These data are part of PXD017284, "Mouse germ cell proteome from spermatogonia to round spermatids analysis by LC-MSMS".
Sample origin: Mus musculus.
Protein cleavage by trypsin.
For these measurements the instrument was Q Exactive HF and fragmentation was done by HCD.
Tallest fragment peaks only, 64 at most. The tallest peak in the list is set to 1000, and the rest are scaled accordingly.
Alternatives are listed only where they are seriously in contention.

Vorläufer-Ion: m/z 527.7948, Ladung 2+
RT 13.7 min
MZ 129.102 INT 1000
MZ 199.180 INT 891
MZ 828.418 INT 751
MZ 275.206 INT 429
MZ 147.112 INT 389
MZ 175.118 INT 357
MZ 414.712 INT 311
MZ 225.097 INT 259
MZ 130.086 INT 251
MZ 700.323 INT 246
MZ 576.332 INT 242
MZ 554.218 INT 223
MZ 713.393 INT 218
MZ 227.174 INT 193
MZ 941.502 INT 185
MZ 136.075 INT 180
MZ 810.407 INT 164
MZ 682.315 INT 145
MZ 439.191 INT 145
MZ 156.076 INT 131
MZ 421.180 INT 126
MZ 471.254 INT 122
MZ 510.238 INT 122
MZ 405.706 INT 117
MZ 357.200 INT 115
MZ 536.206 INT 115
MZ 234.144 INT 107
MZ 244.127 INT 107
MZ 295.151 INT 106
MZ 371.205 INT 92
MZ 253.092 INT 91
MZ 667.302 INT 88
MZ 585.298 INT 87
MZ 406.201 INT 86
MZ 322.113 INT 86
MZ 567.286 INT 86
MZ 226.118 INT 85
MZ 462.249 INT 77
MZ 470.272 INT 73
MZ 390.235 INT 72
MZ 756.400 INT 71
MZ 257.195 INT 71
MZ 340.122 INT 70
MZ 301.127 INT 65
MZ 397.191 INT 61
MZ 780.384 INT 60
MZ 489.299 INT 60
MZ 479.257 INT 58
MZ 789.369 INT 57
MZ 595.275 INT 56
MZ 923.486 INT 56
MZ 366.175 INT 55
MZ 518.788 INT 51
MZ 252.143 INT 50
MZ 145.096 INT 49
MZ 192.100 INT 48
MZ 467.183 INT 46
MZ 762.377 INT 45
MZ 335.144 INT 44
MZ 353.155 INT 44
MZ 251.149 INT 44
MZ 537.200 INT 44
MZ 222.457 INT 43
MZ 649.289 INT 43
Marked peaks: 147.112: y1 | 234.144: y2 | 371.205: y3 | 470.272: y4 | 585.298: y5 | 700.323: y6 | 828.418: y7 | 414.712: y7++ | 941.502: y8 | 471.254: y8++ | 227.174: b2 | 129.102: y1-H2O | 130.086: y1-NH3 | 567.286: y5-H2O | 682.315: y6-H2O | 810.407: y7-H2O | 405.706: y7-H2O++ | 406.201: y7-NH3++ | 923.486: y8-H2O | 462.249: y8-H2O++ | 199.180: a2 | 518.788: precursor-H2O++ | 225.097: internal HS | 244.127: internal KD | 439.191: internal DVHS | 467.183: internal DDVH
Putative IDs:
- LLKDDVHSK 0.99
PTMs: none; Elemental formula: C46H79N13O15; Calculated monoisotopic mass: 1053.5819 Da; Precursor mass error: -6.5 ppm; Explained intensity: 61%; Bond coverage: 8 of 8; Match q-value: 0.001; Order not fixed by the main ion series: none